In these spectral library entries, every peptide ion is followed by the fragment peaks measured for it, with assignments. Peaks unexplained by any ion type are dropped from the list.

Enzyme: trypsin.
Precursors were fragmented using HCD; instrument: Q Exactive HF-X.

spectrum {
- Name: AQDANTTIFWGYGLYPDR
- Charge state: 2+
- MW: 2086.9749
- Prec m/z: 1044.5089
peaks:
175.121[34](y1) 183.079[15](b2-NH3) 200.106[33](b2) 244.096[7](QD internal) 298.107[9](b3-NH3) 301.118[7](DAN internal) 315.134[44](b3) 369.145[8](b4-NH3)
370.179[8](y3-NH3) 386.172[14](b4) 387.204[80](y3) 402.167[7](DANT internal) 483.189[8](b5-NH3) 500.216[8](b5) 550.269[40](y4) 601.265[11](b6)
684.302[7](b7-H2O) 685.293[8](b7-NH3) 720.378[33](y6) 797.391[10](b8-H2O) 883.444[15](y7) 940.464[75](y8) 1126.547[58](y9) 1273.618[100](y10)
1386.703[30](y11) 1487.751[31](y12) 1588.801[13](y13) 1589.803[15](y13 13C) 1702.852[10](y14) 1703.849[13](y14 13C)
}
Est. probability: 0.99

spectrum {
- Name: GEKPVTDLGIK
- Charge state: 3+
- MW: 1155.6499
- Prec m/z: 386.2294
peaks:
129.104[100](y1-H2O) 130.088[30](y1-NH3) 147.115[61](y1) 159.079[45](a2) 187.074[23](b2) 260.200[17](y2) 286.144[19](DLG internal) 317.223[66](y3)
430.308[47](y4) 511.294[24](b5) 646.386[26](y6)
}
Est. probability: 0.99

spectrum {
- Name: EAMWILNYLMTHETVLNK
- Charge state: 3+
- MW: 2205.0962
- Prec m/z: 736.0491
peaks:
104.055[50](immonium M) 129.104[28](y1-H2O) 136.077[40](immonium Y) 147.115[27](y1) 159.094[100](immonium W) 173.094[30](a2) 183.079[23](b2-H2O) 201.090[84](b2)
228.137[27](LN internal) 261.159[26](y2) 290.136[29](MW-CO internal) 318.132[45](MW internal) 332.132[27](b3) 341.222[17](ILN internal) 374.242[20](y3) 391.203[24](LNY internal)
500.199[45](b4-H2O) 731.885[39](y12²⁺) 788.422[84](y13²⁺) 844.968[52](y14²⁺) 938.004[28](y15²⁺) 941.508[30](y8) 1072.556[34](y9) 1185.640[27](y10)
}
Est. probability: 0.99

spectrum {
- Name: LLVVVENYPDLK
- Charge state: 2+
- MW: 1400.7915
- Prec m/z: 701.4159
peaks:
129.104[14](y1-H2O) 130.088[9](y1-NH3) 147.115[19](y1) 171.151[19](VV-CO internal) 185.167[11](LV-CO internal) 199.148[16](VV internal) 199.183[58](a2) 201.126[13](VE-CO internal)
213.163[10](LV internal) 227.178[100](b2) 229.121[14](VE internal) 260.200[13](y2) 312.232[7](LVV internal) 326.248[42](b3) 425.317[12](b4) 472.283[45](y4)
635.348[9](y5) 749.392[16](y6) 878.436[26](y7) 977.505[47](y8) 1076.576[37](y9) 1175.646[23](y10)
}
Est. probability: 0.99

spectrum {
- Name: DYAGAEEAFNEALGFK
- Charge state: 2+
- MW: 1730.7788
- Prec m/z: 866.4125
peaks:
120.083[16](immonium F) 129.104[20](y1-H2O) 130.088[16](y1-NH3) 136.078[16](immonium Y) 147.115[39](y1) 251.106[100](a2) 279.101[92](b2) 350.139[28](b3)
351.208[40](y3) 407.161[31](b4) 464.294[26](y4) 478.199[26](b5) 535.331[23](y5) 778.421[32](y7) 925.489[61](y8) 996.526[52](y9)
1125.572[48](y10) 1254.614[50](y11) 1325.657[16](y12) 1382.675[39](y13)
}
Est. probability: 0.99